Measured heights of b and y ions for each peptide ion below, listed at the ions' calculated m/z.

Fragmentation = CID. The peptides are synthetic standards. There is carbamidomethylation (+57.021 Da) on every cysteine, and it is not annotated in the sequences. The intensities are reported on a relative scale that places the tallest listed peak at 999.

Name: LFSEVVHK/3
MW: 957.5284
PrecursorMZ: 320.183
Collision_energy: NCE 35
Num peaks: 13
147.113 20 y(1)
192.124 20 y(3)++
241.658 140 y(4)++
261.160 160 b(2)
284.172 40 y(2)
306.179 20 y(5)++
349.695 999 y(6)++
383.240 70 y(3)
406.719 30 b(7)++
423.229 879 y(7)++
477.234 30 b(4)
482.309 50 y(4)
611.351 10 y(5)

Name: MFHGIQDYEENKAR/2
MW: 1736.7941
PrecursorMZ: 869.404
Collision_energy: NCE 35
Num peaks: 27
415.187 10 b(7)++
416.175 110 b(3)
455.225 20 y(7)++
473.197 70 b(4)
488.294 60 y(4)
586.281 150 b(5)
617.337 70 y(5)
633.310 20 y(10)++
661.820 120 y(11)++
714.339 100 b(6)
730.350 999 y(12)++
746.379 80 y(6)
782.348 20 b(13)++
803.884 90 y(13)++
829.366 180 b(7)
909.442 310 y(7)
992.429 40 b(8)
1024.469 190 y(8)
1121.472 50 b(9)
1152.528 300 y(9)
1250.515 60 b(10)
1265.612 110 y(10)
1322.634 390 y(11)
1364.558 20 b(11)
1459.692 20 y(12)
1492.653 20 b(12)
1563.690 30 b(13)

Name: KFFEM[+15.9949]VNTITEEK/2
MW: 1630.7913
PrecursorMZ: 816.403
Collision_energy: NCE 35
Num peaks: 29
276.155 260 y(2)
360.692 20 y(6)++
405.198 150 y(3)
423.239 60 b(3)
506.246 629 y(4)
507.242 150 b(8)++
540.766 30 y(9)++
552.282 180 b(4)
563.784 10 b(9)++
605.287 80 y(10)++
614.308 50 b(10)++
619.330 170 y(5)
678.821 60 y(11)++
699.317 70 b(5)
720.377 290 y(6)
743.350 100 b(12)++
752.355 340 y(12)++
798.385 509 b(6)
834.420 519 y(7)
912.428 110 b(7)
933.489 390 y(8)
1013.476 130 b(8)
1080.524 599 y(9)
1126.560 549 b(9)
1209.567 420 y(10)
1227.608 170 b(10)
1356.635 999 y(11)
1485.693 270 b(12)
1503.704 410 y(12)

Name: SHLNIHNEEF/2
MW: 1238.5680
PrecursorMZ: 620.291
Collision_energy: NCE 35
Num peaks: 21
225.098 70 b(2)
295.129 50 y(2)
338.182 70 b(3)
351.688 20 b(6)++
394.682 20 y(6)++
408.709 40 b(7)++
424.171 30 y(3)
452.225 120 b(4)
473.230 170 b(8)++
508.246 20 y(8)++
538.214 999 y(4)
565.309 90 b(5)
576.775 90 y(9)++
675.273 50 y(5)
702.368 90 b(6)
788.357 30 y(6)
816.411 40 b(7)
902.400 40 y(7)
945.454 70 b(8)
1015.484 110 y(8)
1074.496 30 b(9)

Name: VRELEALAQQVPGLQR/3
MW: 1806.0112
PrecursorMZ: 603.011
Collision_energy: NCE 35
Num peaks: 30
285.672 150 y(5)++
303.178 20 y(2)
335.206 30 y(6)++
399.235 30 y(7)++
406.237 20 b(7)++
441.756 60 b(8)++
463.264 60 y(8)++
473.283 50 y(4)
498.303 30 b(4)
498.783 50 y(9)++
505.785 110 b(9)++
555.325 60 y(10)++
569.814 150 b(10)++
570.336 999 y(5)
590.844 80 y(11)++
619.349 969 b(11)++
667.875 40 b(12)++
669.404 130 y(6)
696.386 20 b(13)++
698.383 20 b(6)
752.928 50 b(14)++
797.463 80 y(7)
811.467 70 b(7)
816.957 60 b(15)++
882.504 50 b(8)
925.521 30 y(8)
996.559 10 y(9)
1010.563 10 b(9)
1138.621 10 b(10)
1237.690 50 b(11)

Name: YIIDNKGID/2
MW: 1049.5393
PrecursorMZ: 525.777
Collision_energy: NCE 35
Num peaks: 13
277.155 410 b(2)
387.703 30 y(7)++
390.239 50 b(3)
402.716 10 b(7)++
432.245 20 y(4)
444.245 10 y(8)++
459.258 130 b(8)++
505.266 40 b(4)
546.288 50 y(5)
661.315 180 y(6)
774.399 999 y(7)
804.425 60 b(7)
917.509 90 b(8)

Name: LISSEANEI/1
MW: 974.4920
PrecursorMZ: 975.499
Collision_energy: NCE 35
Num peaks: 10
375.187 30 y(3)
446.225 20 y(4)
530.282 70 b(5)
575.267 40 y(5)
601.319 230 b(6)
662.299 130 y(6)
715.362 150 b(7)
749.331 190 y(7)
844.405 999 b(8)
862.415 40 y(8)

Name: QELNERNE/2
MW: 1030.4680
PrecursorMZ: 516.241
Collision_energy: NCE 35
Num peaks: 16
258.108 285 b(2)
262.103 143 y(2)
331.149 82 y(5)++
371.193 265 b(3)
385.693 61 b(6)++
387.691 449 y(6)++
418.204 918 y(3)
442.715 224 b(7)++
452.212 306 y(7)++
485.235 693 b(4)
547.247 612 y(4)
614.278 245 b(5)
661.290 999 y(5)
770.379 61 b(6)
774.374 652 y(6)
884.422 102 b(7)

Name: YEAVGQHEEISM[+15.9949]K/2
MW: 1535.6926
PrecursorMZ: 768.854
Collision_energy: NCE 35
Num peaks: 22
293.113 182 b(2)
364.150 272 b(3)
381.180 136 y(3)
463.219 91 b(4)
494.264 136 y(4)
537.748 91 y(9)++
578.767 45 b(10)++
587.282 227 y(10)++
623.307 999 y(5)
687.322 136 y(12)++
695.801 91 b(12)++
752.349 136 y(6)
785.358 91 b(7)
889.408 272 y(7)
914.400 91 b(8)
1017.467 45 y(8)
1043.443 182 b(9)
1074.488 636 y(9)
1156.527 363 b(10)
1173.557 91 y(10)
1243.559 45 b(11)
1244.594 136 y(11)

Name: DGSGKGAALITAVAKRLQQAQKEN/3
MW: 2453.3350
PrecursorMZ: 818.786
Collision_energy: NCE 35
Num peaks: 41
390.198 76 y(3)
445.204 33 b(5)
486.261 33 b(11)++
502.226 33 b(6)
518.257 33 y(4)
557.802 22 y(9)++
571.314 22 b(13)++
573.263 54 b(7)
589.294 54 y(5)
621.849 11 y(10)++
644.300 54 b(8)
657.368 43 y(11)++
706.902 33 y(12)++
717.353 54 y(6)
742.421 65 y(13)++
748.931 43 b(16)++
757.384 130 b(9)
792.944 98 y(14)++
805.473 54 b(17)++
849.487 119 y(15)++
869.502 141 b(18)++
870.468 87 b(10)
906.029 119 y(16)++
933.531 228 b(19)++
941.547 228 y(17)++
958.495 43 y(8)
969.050 109 b(20)++
971.516 33 b(11)
977.066 87 y(18)++
1005.576 999 y(19)++
1033.079 271 b(21)++
1042.553 43 b(12)
1069.624 65 y(20)++
1097.127 43 b(22)++
1098.135 109 y(21)++
1114.596 54 y(9)
1141.621 33 b(13)
1161.648 22 b(23)++
1212.658 22 b(14)
1242.691 22 y(10)
1313.728 22 y(11)

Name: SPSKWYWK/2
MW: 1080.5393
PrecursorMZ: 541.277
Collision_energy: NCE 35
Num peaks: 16
185.092 140 b(2)
272.124 60 b(3)
333.192 280 y(2)
400.219 150 b(4)
405.719 80 y(5)++
449.235 999 y(6)++
468.224 70 b(7)++
496.255 280 y(3)
497.761 629 y(7)++
586.298 110 b(5)
682.335 769 y(4)
749.362 350 b(6)
810.430 400 y(5)
897.462 569 y(6)
935.441 619 b(7)
994.515 20 y(7)